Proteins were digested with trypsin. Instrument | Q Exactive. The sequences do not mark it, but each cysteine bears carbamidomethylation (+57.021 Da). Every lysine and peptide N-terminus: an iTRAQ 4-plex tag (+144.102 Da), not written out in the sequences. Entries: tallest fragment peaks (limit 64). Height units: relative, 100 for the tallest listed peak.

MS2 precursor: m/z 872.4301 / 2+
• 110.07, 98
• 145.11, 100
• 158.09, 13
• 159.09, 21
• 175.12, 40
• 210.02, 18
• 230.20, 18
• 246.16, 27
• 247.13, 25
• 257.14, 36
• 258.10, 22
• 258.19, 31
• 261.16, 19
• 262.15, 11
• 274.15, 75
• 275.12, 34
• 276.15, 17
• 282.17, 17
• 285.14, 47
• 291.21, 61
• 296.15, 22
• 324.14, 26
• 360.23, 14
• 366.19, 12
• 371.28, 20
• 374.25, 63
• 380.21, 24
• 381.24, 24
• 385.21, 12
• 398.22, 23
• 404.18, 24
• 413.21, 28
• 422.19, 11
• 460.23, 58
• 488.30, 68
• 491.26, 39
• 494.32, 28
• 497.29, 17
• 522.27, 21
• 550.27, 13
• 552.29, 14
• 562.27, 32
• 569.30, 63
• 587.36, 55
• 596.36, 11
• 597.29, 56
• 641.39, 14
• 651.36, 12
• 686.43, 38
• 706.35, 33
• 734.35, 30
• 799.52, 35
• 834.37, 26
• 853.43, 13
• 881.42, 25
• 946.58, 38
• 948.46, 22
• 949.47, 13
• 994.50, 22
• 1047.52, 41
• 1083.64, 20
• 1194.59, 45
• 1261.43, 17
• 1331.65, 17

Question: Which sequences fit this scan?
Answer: MHHFVGSLEWNSR
Est. probability: 0.99

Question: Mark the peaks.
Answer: 110.07 immonium H; 145.11 cleaved tag; 158.09 y1-NH3+; 159.09 immonium W; 175.12 y1+; 262.15 y2+; 276.15 b1+; 385.21 a2+; 413.21 b2+; 422.19 int HHF; 522.27 a3+; 550.27 b3+; 562.27 y4+; 853.43 b6+; 948.46 y8+; 1047.52 y9+; 1194.59 y10+; 1331.65 y11+

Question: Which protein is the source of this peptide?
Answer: Phospholipid-transporting ATPase IK (Atp8b3, Q6UQ17), residues 225 to 237.

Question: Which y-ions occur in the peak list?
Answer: y1, y2, y4, y8, y9, y10 and y11.

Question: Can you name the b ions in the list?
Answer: b1, b2, b3 and b6.